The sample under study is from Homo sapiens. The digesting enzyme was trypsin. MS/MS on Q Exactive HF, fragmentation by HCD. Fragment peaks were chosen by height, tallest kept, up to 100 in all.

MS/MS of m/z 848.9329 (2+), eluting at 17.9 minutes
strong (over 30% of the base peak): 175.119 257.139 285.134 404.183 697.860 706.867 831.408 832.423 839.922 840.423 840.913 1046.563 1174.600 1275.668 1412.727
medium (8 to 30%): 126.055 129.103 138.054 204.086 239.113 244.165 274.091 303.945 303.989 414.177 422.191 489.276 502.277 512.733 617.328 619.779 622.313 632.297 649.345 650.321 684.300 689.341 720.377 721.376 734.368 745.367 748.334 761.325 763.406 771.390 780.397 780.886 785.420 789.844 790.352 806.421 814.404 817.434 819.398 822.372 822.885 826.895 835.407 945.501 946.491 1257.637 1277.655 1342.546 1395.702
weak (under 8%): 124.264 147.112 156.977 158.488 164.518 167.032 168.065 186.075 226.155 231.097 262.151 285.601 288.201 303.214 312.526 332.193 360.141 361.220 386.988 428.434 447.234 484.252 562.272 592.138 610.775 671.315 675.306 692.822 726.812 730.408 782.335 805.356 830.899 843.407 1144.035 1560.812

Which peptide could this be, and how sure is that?
HFHTQTQSLQQSVR
Probability correct: 99%

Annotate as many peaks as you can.
m/z 175.12: y1+
m/z 361.22: y3+
m/z 489.28: y4+
m/z 617.33: y5+
m/z 730.41: y6+
m/z 945.50: y8+
m/z 1046.56: y9+
m/z 1174.60: y10+
m/z 1275.67: y11+
m/z 1412.73: y12+
m/z 706.87: y12++
m/z 780.40: y13++
m/z 285.13: b2+
m/z 422.19: b3+
m/z 1257.64: y11-H2O+
m/z 1395.70: y12-NH3+
m/z 697.86: y12-H2O++
m/z 771.39: y13-H2O++
m/z 404.18: b3-H2O+
m/z 257.14: a2+
m/z 839.92: precursor-H2O++
m/z 840.42: precursor-NH3++
m/z 239.11: internal HT

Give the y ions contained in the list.
y1, y3, y4, y5, y6, y8, y9, y10, y11, y12 and y13.

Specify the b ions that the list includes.
b2 and b3.

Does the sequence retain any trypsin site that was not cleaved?
Missed sites: 0.

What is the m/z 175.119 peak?
Peak at m/z 175.119, assigned y1+: the last residue (R), charge 1+.